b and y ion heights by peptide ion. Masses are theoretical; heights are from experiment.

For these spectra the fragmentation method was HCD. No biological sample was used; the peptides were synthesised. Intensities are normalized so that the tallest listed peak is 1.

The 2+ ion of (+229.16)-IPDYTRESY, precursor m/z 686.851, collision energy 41
[182.08,0.20] "y(1)"
[269.11,0.12] "y(2)"
[328.16,0.01] "y(5)++"
[343.25,0.95] "b(1)"
[398.16,0.01] "y(3)"
[440.31,0.03] "b(2)"
[488.28,0.08] "b(6)++"
[552.80,0.02] "b(7)++"
[554.26,0.11] "y(4)"
[555.33,0.94] "b(3)"
[596.31,0.03] "b(8)++"
[655.30,0.60] "y(5)"
[718.40,0.24] "b(4)"
[818.37,1.00] "y(6)"
[933.39,0.12] "y(7)"
[1030.45,0.79] "y(8)"

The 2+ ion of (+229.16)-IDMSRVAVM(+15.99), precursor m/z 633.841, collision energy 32
[166.05,0.33] "y(1)"
[265.12,0.11] "y(2)"
[343.25,0.22] "b(1)"
[416.73,0.28] "b(5)++"
[458.28,0.61] "b(2)"
[466.27,0.11] "b(6)++"
[501.78,0.50] "b(7)++"
[551.32,1.00] "b(8)++"
[589.32,0.17] "b(3)"
[809.40,0.22] "y(7)"
[924.43,0.17] "y(8)"

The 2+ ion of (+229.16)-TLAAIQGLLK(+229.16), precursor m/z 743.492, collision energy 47
[331.22,1.00] "b(1)"
[376.28,0.56] "y(1)"
[444.30,0.65] "b(2)"
[489.36,0.21] "y(2)"
[515.34,0.85] "b(3)"
[586.38,0.64] "b(4)"
[602.44,0.04] "y(3)"
[659.47,0.11] "y(4)"
[699.46,0.15] "b(5)"
[787.52,0.05] "y(5)"
[827.52,0.06] "b(6)"
[884.54,0.07] "b(7)"
[900.61,0.02] "y(6)"
[971.65,0.02] "y(7)"
[997.62,0.01] "b(8)"
[1042.68,0.01] "y(8)"

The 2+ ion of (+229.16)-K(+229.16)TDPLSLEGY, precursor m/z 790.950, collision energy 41
[182.08,0.37] "y(1)"
[239.10,0.16] "y(2)"
[507.32,0.79] "b(5)++"
[550.84,0.79] "b(6)++"
[587.43,0.32] "b(1)"
[607.38,0.11] "b(7)++"
[671.90,0.11] "b(8)++"
[688.48,0.11] "b(2)"
[803.50,1.00] "b(3)"
[900.56,0.05] "b(4)"
[1013.64,0.11] "b(5)"
[1100.67,0.05] "b(6)"

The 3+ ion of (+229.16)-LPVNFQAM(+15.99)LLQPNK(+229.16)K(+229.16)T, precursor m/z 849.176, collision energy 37
[343.25,1.00] "b(1)"
[417.79,0.02] "y(3)++"
[440.31,0.05] "b(2)"
[477.32,0.09] "y(2)"
[523.34,0.46] "y(5)++"
[539.38,0.18] "b(3)"
[587.37,0.12] "y(6)++"
[643.91,0.08] "y(7)++"
[653.42,0.37] "b(4)"
[700.46,0.06] "y(8)++"
[773.97,0.01] "y(9)++"
[800.49,0.15] "b(5)"
[809.49,0.02] "y(10)++"
[834.58,0.04] "y(3)"
[873.52,0.02] "y(11)++"
[928.55,0.13] "b(6)"
[948.62,0.04] "y(4)"
[999.58,0.13] "b(7)"
[1004.08,0.01] "y(13)++"
[1035.10,0.01] "b(14)++"
[1045.68,0.57] "y(5)"
[1102.14,0.04] "y(15)++"
[1146.62,0.05] "b(8)"
[1173.74,0.08] "y(6)"
[1259.70,0.02] "b(9)"
[1286.82,0.08] "y(7)"
[1372.79,0.01] "b(10)"
[1399.90,0.04] "y(8)"

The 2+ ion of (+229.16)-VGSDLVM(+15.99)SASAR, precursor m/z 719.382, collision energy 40
[175.12,0.49] "y(1)"
[246.16,0.11] "y(2)"
[329.24,0.33] "b(1)"
[333.19,0.07] "y(3)"
[369.18,0.01] "y(7)++"
[386.26,0.10] "b(2)"
[404.23,0.19] "y(4)"
[473.29,0.07] "b(3)"
[491.26,0.16] "y(5)"
[588.32,1.00] "b(4)"
[701.40,0.59] "b(5)"
[800.47,0.37] "b(6)"
[850.45,0.02] "y(8)"
[947.51,0.01] "b(7)"
[1034.54,0.01] "b(8)"

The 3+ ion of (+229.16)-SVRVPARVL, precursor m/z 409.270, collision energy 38
[132.10,0.10] "y(1)"
[231.17,0.07] "y(2)"
[278.18,0.10] "y(5)++"
[286.69,0.55] "b(3)++"
[317.20,0.29] "b(1)"
[336.22,0.12] "b(4)++"
[384.75,0.03] "b(5)++"
[387.27,0.04] "y(3)"
[405.77,0.02] "y(7)++"
[416.27,0.33] "b(2)"
[420.27,0.18] "b(6)++"
[455.30,0.03] "y(8)++"
[458.31,0.13] "y(4)"
[555.36,1.00] "y(5)"
[572.37,0.01] "b(3)"
[654.43,0.21] "y(6)"
[839.53,0.01] "b(6)"

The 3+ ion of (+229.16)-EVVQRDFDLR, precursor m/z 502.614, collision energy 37
[175.12,0.22] "y(1)"
[288.20,0.93] "y(2)"
[359.21,0.13] "b(1)"
[403.23,0.02] "y(3)"
[421.26,0.03] "b(5)++"
[458.28,0.24] "b(2)"
[478.77,0.15] "b(6)++"
[550.30,0.06] "y(4)"
[552.31,0.03] "b(7)++"
[557.35,0.17] "b(3)"
[574.31,0.10] "y(9)++"
[609.82,1.00] "b(8)++"
[665.33,0.08] "y(5)"
[685.41,0.06] "b(4)"

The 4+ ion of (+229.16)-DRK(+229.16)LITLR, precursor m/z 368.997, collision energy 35
[175.12,0.63] "y(1)"
[251.15,0.26] "b(2)++"
[286.86,0.09] "b(3)+++"
[288.20,0.17] "y(2)"
[324.55,0.07] "b(4)+++"
[345.20,0.21] "b(1)"
[376.93,0.32] "y(7)+++"
[389.25,1.00] "y(3)"
[395.93,0.28] "b(6)+++"
[433.62,0.28] "b(7)+++"
[486.32,0.17] "b(4)++"
[486.84,0.21] "y(6)++"
[501.30,0.04] "b(2)"
[502.33,0.46] "y(4)"
[542.87,0.01] "b(5)++"
[593.39,0.06] "b(6)++"
[615.42,0.17] "y(5)"